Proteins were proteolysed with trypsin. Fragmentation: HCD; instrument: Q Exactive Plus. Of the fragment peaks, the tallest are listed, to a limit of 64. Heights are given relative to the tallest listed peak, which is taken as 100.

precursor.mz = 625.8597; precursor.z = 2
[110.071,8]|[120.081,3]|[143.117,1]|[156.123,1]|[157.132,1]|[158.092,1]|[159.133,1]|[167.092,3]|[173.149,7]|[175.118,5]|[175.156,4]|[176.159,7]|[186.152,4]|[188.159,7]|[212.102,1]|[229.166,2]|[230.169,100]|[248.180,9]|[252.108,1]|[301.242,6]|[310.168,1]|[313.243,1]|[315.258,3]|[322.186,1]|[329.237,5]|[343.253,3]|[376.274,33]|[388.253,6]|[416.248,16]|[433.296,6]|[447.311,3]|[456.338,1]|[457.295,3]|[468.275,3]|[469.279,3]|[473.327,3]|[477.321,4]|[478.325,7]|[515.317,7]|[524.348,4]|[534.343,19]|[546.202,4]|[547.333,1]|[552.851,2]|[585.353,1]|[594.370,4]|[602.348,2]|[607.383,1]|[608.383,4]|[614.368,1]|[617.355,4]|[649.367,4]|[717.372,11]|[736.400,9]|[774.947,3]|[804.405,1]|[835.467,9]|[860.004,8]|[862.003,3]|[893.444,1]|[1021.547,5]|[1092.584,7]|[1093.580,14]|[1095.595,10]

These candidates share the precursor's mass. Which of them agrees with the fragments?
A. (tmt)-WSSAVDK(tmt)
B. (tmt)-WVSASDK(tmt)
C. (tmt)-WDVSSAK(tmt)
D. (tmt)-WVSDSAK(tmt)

Best fit: D
b and y ions matched: 3 for A, 7 for B, 7 for C and 11 for D.

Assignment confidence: 99%
Fragment matches:
- tag ion, 230.169
- y1, 376.274
- a1, 388.253
- b1, 416.248
- y2, 447.311
- b2, 515.317
- y3, 534.343
- b3, 602.348
- y4, 649.367
- b4, 717.372
- y5, 736.400
- b5, 804.405
- y6, 835.467